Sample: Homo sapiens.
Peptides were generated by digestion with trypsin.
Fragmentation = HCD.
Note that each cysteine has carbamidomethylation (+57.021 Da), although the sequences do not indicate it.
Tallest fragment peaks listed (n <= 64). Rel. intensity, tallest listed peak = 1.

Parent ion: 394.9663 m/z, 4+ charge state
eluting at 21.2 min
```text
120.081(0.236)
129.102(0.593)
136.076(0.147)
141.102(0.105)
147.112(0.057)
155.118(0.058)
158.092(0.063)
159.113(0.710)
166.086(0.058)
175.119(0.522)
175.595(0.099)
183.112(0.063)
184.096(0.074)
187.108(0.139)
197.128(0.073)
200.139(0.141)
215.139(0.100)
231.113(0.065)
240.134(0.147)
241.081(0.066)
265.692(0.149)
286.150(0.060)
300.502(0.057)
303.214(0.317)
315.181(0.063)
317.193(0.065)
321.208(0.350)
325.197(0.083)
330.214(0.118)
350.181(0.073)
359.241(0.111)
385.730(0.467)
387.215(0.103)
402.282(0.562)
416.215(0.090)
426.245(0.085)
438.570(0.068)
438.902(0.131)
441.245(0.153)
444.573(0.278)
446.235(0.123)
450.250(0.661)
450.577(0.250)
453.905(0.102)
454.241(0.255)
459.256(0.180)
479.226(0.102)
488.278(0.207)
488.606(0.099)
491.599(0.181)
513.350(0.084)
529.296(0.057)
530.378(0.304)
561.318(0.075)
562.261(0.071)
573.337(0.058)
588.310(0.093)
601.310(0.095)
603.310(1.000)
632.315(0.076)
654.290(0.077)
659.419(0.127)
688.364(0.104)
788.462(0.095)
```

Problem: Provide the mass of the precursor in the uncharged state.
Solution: 1575.836 Da, found by subtracting 1.00728 from the m/z and multiplying the difference by 4.

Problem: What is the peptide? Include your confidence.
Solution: NIREFEEEKVKR
Match confidence: firm
Other possibilities: none

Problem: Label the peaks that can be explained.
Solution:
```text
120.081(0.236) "imm. F"
129.102(0.593) "?"
136.076(0.147) "?"
141.102(0.105) "?"
147.112(0.057) "?"
155.118(0.058) "?"
158.092(0.063) "y1-NH3"
159.113(0.710) "?"
166.086(0.058) "?"
175.119(0.522) "y1"
175.595(0.099) "?"
183.112(0.063) "?"
184.096(0.074) "?"
187.108(0.139) "?"
197.128(0.073) "?"
200.139(0.141) "a2"
215.139(0.100) "?"
231.113(0.065) "?"
240.134(0.147) "?"
241.081(0.066) "?"
265.692(0.149) "y4(2+)"
286.150(0.060) "internal-RE"
300.502(0.057) "?"
303.214(0.317) "y2"
315.181(0.063) "?"
317.193(0.065) "?"
321.208(0.350) "y5-H2O(2+)"
325.197(0.083) "?"
330.214(0.118) "y5(2+)"
350.181(0.073) "?"
359.241(0.111) "?"
385.730(0.467) "y6-H2O(2+)"
387.215(0.103) "?"
402.282(0.562) "y3"
416.215(0.090) "?"
426.245(0.085) "?"
438.570(0.068) "?"
438.902(0.131) "?"
441.245(0.153) "?"
444.573(0.278) "?"
446.235(0.123) "?"
450.250(0.661) "y7-H2O(2+)"
450.577(0.250) "y10(3+)"
453.905(0.102) "?"
454.241(0.255) "?"
459.256(0.180) "y7(2+)"
479.226(0.102) "?"
488.278(0.207) "?"
488.606(0.099) "?"
491.599(0.181) "?"
513.350(0.084) "y4-NH3"
529.296(0.057) "?"
530.378(0.304) "y4"
561.318(0.075) "?"
562.261(0.071) "internal-REFE"
573.337(0.058) "?"
588.310(0.093) "y9-H2O(2+)"
601.310(0.095) "?"
603.310(1.000) "?"
632.315(0.076) "?"
654.290(0.077) "?"
659.419(0.127) "y5"
688.364(0.104) "?"
788.462(0.095) "y6"
```

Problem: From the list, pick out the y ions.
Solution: y1, y2, y3, y4, y5, y6, y7 and y10.

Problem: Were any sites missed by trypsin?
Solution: 3 missed: after R3, K9 and K11.